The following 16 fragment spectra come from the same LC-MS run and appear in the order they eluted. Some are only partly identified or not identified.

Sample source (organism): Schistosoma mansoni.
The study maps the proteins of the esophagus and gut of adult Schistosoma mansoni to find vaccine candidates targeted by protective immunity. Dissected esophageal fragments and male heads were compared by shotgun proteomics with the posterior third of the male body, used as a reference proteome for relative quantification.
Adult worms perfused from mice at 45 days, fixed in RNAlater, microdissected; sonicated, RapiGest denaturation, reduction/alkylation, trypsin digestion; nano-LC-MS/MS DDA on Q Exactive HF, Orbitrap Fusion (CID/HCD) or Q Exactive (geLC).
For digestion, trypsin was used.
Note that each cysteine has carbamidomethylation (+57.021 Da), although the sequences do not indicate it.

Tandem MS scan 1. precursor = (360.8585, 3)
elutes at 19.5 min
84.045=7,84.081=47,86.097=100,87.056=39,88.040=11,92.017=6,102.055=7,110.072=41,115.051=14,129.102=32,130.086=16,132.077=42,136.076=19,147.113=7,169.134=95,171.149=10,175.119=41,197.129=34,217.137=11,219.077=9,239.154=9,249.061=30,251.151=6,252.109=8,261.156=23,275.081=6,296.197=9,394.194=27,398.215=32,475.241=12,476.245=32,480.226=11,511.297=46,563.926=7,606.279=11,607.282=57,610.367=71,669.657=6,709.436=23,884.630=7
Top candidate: NCPVVIHNK
Est. probability: 99%
Bonds covered: 7 of 8 | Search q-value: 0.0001 | Order not shown by the fragments: N1-C2
Labelled peaks: 84.081 -> K-NH3 immonium, 86.097 -> L/I immonium, 87.056 -> a1, 110.072 -> H immonium, 129.102 -> y1-H2O, 130.086 -> y1-NH3, 147.113 -> y1, 169.134 -> int. PV-CO, 197.129 -> int. PV, 251.151 -> int. IH, 252.109 -> int. HN, 261.156 -> y2, 275.081 -> b2, 296.197 -> int. PVV, 398.215 -> y3, 511.297 -> y4, 610.367 -> y5, 709.436 -> y6

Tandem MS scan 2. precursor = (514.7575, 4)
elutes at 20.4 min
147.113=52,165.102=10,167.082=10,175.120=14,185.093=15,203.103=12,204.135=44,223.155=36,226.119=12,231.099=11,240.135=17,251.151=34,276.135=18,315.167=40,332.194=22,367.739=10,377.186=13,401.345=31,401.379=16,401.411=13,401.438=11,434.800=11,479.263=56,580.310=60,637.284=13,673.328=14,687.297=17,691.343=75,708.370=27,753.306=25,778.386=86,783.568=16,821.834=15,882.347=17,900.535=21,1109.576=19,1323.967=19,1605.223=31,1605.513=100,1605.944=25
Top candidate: SRRPATSSSSTTEQTFQGK
Est. probability: 90%
Bonds covered: 6 of 18 | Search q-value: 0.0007 | Order not shown by the fragments: S1-E13
Labelled peaks: 147.113 -> y1, 204.135 -> y2, 240.135 -> y4++, 315.167 -> y3-NH3, 332.194 -> y3, 377.186 -> int. QTF, 479.263 -> y4, 580.310 -> y5, 691.343 -> y6-NH3, 708.370 -> y6

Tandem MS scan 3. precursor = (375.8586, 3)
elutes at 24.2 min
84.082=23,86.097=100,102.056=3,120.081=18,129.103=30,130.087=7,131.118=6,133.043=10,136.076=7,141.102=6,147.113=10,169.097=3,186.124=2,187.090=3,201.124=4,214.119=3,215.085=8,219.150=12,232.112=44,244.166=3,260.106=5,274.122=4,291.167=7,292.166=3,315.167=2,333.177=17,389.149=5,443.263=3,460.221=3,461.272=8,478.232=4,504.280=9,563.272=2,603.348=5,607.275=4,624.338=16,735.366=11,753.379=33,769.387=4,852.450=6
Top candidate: ICVEYKGEK
Est. probability: 99%
Bonds covered: 6 of 8 | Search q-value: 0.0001 | Order not shown by the fragments: I1-C2, G7-E8
Labelled peaks: 84.082 -> K-NH3 immonium, 86.097 -> L/I immonium, 102.056 -> E immonium, 129.103 -> y1-H2O, 130.087 -> y1-NH3, 133.043 -> C(cam) immonium, 136.076 -> Y immonium, 147.113 -> y1, 186.124 -> int. KG, 232.112 -> int. CV-CO, 260.106 -> int. CV, 274.122 -> b2, 292.166 -> int. YK, 315.167 -> y3-H2O, 333.177 -> y3, 389.149 -> int. CVE, 443.263 -> y4-H2O, 461.272 -> y4, 478.232 -> int. EYKG, 624.338 -> y5, 735.366 -> y6-H2O, 753.379 -> y6, 852.450 -> y7

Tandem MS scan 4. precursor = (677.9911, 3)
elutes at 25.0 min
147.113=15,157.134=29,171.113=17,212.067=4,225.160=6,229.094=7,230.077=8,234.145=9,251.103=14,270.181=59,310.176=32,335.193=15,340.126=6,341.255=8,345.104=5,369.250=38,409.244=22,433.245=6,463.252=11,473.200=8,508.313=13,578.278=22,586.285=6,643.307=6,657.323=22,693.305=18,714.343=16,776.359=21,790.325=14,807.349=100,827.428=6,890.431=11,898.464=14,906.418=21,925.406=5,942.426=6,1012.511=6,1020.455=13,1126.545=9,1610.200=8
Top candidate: AIKNDDLGANNVNDDQTSK
Est. probability: 98%
Bonds covered: 12 of 18 | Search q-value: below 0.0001 | Order not shown by the fragments: A1-D6, L7-G8
Labelled peaks: 147.113 -> y1, 157.134 -> a2, 171.113 -> int. LG, 229.094 -> int. NN, 230.077 -> int. ND, 234.145 -> y2, 335.193 -> y3, 345.104 -> int. NDD, 463.252 -> y4, 473.200 -> int. KNDD, 578.278 -> y5, 657.323 -> b6, 693.305 -> y6, 776.359 -> b15-H2O++, 790.325 -> y7-NH3, 807.349 -> y7, 827.428 -> b8, 898.464 -> b9, 906.418 -> y8, 1012.511 -> b10, 1020.455 -> y9, 1126.545 -> b11

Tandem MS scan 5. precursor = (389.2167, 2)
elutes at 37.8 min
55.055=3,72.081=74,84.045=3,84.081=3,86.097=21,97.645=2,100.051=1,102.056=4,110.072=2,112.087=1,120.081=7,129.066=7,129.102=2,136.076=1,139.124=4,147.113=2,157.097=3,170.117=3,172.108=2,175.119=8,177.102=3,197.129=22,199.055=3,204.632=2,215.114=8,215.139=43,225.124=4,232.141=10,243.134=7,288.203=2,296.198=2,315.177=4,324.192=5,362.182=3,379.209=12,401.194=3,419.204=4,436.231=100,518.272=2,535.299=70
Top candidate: EIVGFGR
Est. probability: 99%
Bonds covered: 5 of 6 | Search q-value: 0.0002 | Order not shown by the fragments: E1-I2
Labelled peaks: 72.081 -> V immonium, 84.045 -> E-H2O immonium, 86.097 -> L/I immonium, 102.056 -> a1, 112.087 -> R-NH3 immonium, 120.081 -> F immonium, 129.102 -> int. VG-CO, 157.097 -> int. VG, 175.119 -> y1, 215.114 -> y2-NH3, 215.139 -> a2, 225.124 -> b2-H2O, 232.141 -> y2, 243.134 -> b2, 324.192 -> b3-H2O, 362.182 -> y3-NH3, 379.209 -> y3, 419.204 -> y4-NH3, 436.231 -> y4, 518.272 -> y5-NH3, 535.299 -> y5

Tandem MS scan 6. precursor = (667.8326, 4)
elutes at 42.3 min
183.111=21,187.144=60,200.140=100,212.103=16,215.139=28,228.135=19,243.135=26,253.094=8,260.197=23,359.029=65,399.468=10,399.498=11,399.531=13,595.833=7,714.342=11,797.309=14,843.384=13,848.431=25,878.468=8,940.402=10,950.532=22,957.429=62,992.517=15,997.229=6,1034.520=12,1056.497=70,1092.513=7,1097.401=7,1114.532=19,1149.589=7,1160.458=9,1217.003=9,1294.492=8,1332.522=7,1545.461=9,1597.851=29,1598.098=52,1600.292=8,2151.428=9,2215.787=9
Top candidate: NISSPNLNDKTSELVVNESDHDIK
Est. probability: 90%
Bonds covered: 6 of 23 | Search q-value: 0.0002 | Order not shown by the fragments: N1-I2, S3-V15, S19-D22, I23-K24
Labelled peaks: 200.140 -> a2, 228.135 -> b2, 260.197 -> y2, 714.342 -> y6, 843.384 -> y7, 848.431 -> y15-H2O++, 940.402 -> y8-NH3, 957.429 -> y8, 1056.497 -> y9

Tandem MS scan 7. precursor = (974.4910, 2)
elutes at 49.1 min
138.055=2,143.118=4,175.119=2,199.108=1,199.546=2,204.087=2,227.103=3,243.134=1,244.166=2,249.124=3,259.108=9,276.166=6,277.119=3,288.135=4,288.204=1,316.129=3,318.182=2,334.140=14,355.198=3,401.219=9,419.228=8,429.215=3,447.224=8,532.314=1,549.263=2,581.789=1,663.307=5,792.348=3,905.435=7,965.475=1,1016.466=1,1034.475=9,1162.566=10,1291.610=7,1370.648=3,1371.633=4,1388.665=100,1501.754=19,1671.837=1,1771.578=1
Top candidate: EFGILPEKELENSGETR
Est. probability: 99%
Bonds covered: 13 of 16 | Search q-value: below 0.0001 | Order not shown by the fragments: E1-F2, S13-E15
Labelled peaks: 175.119 -> y1, 199.108 -> int. PE-CO, 227.103 -> int. PE, 243.134 -> int. EL, 249.124 -> a2, 259.108 -> b2-H2O, 276.166 -> y2, 277.119 -> b2, 316.129 -> b3-H2O, 318.182 -> int. FGI, 334.140 -> b3, 355.198 -> int. PEK, 419.228 -> a4, 429.215 -> b4-H2O, 447.224 -> b4, 549.263 -> y5, 581.789 -> y10++, 663.307 -> y6, 792.348 -> y7, 905.435 -> y8, 965.475 -> p-H2O++, 1016.466 -> y9-H2O, 1034.475 -> y9, 1162.566 -> y10, 1291.610 -> y11, 1370.648 -> y12-H2O, 1371.633 -> y12-NH3, 1388.665 -> y12, 1501.754 -> y13

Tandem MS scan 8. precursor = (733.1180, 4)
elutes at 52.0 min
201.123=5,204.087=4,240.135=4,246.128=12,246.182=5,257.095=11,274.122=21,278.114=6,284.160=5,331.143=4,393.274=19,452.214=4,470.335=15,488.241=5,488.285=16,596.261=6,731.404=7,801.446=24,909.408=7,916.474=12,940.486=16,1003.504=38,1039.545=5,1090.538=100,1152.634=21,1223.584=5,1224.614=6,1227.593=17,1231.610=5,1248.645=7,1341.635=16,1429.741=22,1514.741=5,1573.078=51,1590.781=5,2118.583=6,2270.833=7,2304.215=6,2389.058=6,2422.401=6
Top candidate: LCTVTRPGQAEVIYNHSSDALEAIER
Est. probability: 90%
Bonds covered: 8 of 25 | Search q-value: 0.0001 | Order not shown by the fragments: L1-C2, T3-Y14, A20-E22, A23-R26
Labelled peaks: 201.123 -> int. TV, 246.128 -> a2, 274.122 -> b2, 278.114 -> int. YN, 488.285 -> y4, 801.446 -> y7, 916.474 -> y8, 1003.504 -> y9, 1090.538 -> y10, 1227.593 -> y11, 1341.635 -> y12

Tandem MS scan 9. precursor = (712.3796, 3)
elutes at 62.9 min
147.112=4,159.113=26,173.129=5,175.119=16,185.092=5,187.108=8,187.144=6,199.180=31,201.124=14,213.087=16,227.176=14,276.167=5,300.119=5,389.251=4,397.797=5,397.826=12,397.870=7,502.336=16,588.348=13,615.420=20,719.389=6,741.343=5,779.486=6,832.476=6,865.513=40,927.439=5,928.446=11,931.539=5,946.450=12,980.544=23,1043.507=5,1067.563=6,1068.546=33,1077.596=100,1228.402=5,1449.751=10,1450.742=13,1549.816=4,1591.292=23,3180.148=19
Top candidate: SVEKDGLESLPDSYLILTR
Est. probability: 99%
Bonds covered: 9 of 18 | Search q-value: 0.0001 | Order not shown by the fragments: S1-V2, E3-L10, S13-Y14
Labelled peaks: 159.113 -> a2, 173.129 -> int. SL-CO, 175.119 -> y1, 185.092 -> int. PD-CO, 187.108 -> b2, 199.180 -> int. LI-CO, 201.124 -> int. SL, 213.087 -> int. PD, 227.176 -> int. LI, 276.167 -> y2, 300.119 -> int. PDS, 389.251 -> y3, 502.336 -> y4, 615.420 -> y5, 865.513 -> y7, 927.439 -> b9-H2O, 980.544 -> y8, 1077.596 -> y9

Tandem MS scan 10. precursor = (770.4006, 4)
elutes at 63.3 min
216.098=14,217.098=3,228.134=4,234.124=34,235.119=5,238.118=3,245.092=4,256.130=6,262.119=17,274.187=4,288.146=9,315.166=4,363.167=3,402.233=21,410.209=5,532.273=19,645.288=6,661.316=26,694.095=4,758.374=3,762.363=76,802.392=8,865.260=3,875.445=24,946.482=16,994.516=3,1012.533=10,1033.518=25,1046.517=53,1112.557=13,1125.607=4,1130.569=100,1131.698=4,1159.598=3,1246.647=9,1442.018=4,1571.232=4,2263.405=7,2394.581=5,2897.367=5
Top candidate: NFTNIYAPNHVLHLSNIPSAITEEEVR
Est. probability: 90%
Bonds covered: 10 of 26 | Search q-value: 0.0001 | Order not shown by the fragments: N1-F2, N4-I17, V26-R27
Labelled peaks: 216.098 -> int. TN, 228.134 -> int. NI, 234.124 -> a2, 238.118 -> int. PSA-H2O, 245.092 -> b2-NH3, 256.130 -> int. PSA, 262.119 -> b2, 274.187 -> y2, 315.166 -> int. LSN, 363.167 -> b3, 532.273 -> y4, 661.316 -> y5, 762.363 -> y6, 875.445 -> y7, 946.482 -> y8, 1033.518 -> y9, 1112.557 -> y10-H2O, 1130.569 -> y10
Another precursor seems to contribute: HPAPTFGDLSKLPFGDLDPTGK/3 at m/z 770.73, with 235.119 -> b2, 402.233 -> y4, 802.392 -> y8, 1046.517 -> y10, 1159.598 -> y11

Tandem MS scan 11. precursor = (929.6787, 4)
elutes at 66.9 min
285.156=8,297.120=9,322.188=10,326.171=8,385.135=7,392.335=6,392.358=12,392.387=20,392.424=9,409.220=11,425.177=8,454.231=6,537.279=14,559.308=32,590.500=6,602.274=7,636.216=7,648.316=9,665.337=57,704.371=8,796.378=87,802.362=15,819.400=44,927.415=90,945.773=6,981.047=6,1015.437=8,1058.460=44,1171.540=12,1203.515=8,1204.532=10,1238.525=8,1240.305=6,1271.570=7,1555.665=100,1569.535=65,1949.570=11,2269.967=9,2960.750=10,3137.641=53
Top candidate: AESTDINAVQQGQPLDQIHDPGDDLMMMQQSFR
Est. probability: 90%
Bonds covered: 10 of 32 | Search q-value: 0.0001 | Order not shown by the fragments: A1-A8, V9-D20, P21-D24, F32-R33
Labelled peaks: 285.156 -> int. NAV, 322.188 -> y2, 326.171 -> int. PLD, 385.135 -> int. DPGD, 409.220 -> y3, 454.231 -> int. QPLD, 537.279 -> y4, 648.316 -> y5-NH3, 665.337 -> y5, 704.371 -> int. PLDQIH, 796.378 -> y6, 802.362 -> b8, 927.415 -> y7, 1058.460 -> y8, 1171.540 -> y9, 1271.570 -> y22-NH3++, 1555.665 -> y13

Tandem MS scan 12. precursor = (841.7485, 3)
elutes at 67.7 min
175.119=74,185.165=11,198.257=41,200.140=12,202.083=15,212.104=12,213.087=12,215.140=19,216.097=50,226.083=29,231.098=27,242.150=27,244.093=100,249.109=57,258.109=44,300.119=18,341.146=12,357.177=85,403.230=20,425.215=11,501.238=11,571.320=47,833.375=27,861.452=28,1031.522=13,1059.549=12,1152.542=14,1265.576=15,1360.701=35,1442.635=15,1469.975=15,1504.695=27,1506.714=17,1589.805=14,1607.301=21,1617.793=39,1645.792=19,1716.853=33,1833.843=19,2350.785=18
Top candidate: NEIMVAPDRDYSLIVIQETSTE
Est. probability: 90%
Bonds covered: 5 of 21 | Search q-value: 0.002 | Order not shown by the fragments: N1-E2, M4-I14, I16-S20, T21-E22
Labelled peaks: 213.087 -> int. PD, 216.097 -> a2, 226.083 -> b2-H2O, 231.098 -> y2-H2O, 242.150 -> int. IQ, 244.093 -> b2, 249.109 -> y2, 258.109 -> int. QE, 357.177 -> b3, 1589.805 -> a14, 1617.793 -> b14, 1716.853 -> b15

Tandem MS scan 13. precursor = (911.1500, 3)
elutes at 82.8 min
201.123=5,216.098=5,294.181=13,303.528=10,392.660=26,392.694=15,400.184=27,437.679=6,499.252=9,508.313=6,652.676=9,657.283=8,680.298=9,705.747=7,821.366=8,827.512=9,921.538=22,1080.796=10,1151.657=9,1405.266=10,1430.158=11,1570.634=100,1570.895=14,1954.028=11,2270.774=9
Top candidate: TTNTVLLPSHSGDVASMVTQALTIFK
Est. probability: 60%
Not ruled out: something unlisted (confidence 40%)
Labelled peaks: 294.181 -> y2, 400.184 -> b4-H2O, 499.252 -> b5-H2O, 508.313 -> y4, 921.538 -> y8, 1151.657 -> y10

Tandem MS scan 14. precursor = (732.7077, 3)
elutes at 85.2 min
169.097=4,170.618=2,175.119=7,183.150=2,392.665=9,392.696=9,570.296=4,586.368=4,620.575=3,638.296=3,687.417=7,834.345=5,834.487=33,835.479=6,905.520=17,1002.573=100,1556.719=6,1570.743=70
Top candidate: GSSTGNWDYLLPAFTNLIAR
Est. probability: 90%
Bonds covered: 6 of 19 | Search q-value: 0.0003 | Order not shown by the fragments: G1-L11, N16-A19
Labelled peaks: 169.097 -> int. PA, 175.119 -> y1, 586.368 -> y5, 687.417 -> y6, 834.487 -> y7, 905.520 -> y8, 1002.573 -> y9

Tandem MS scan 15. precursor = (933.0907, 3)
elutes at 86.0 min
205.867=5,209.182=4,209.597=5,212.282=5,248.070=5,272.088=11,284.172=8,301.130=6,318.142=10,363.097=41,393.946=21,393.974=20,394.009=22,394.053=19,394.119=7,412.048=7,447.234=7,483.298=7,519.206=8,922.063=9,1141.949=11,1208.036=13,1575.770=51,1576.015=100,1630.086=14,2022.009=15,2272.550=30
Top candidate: SCDLNAYETFRDFFDAVIADYHK
Est. probability: 60%
Not ruled out: something unlisted (confidence 40%)
Labelled peaks: 248.070 -> b2, 284.172 -> y2, 363.097 -> b3, 447.234 -> y3

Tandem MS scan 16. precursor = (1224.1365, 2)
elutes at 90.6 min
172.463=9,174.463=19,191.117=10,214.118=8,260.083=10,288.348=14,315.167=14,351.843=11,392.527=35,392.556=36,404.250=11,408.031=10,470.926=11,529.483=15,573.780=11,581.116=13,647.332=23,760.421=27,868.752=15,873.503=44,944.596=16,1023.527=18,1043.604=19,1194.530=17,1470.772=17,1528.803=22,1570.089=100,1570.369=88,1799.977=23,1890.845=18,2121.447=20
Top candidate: AFDTNVASLENELAVLIQDGSIK
Est. probability: 90%
Bonds covered: 7 of 22 | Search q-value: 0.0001 | Order not shown by the fragments: A1-V6, A7-L9, E10-L13, A14-V15, Q18-D19, G20-K23
Labelled peaks: 191.117 -> a2, 315.167 -> int. TNV, 404.250 -> y4, 647.332 -> y6, 760.421 -> y7, 873.503 -> y8, 1043.604 -> y10, 1528.803 -> y14, 1799.977 -> y17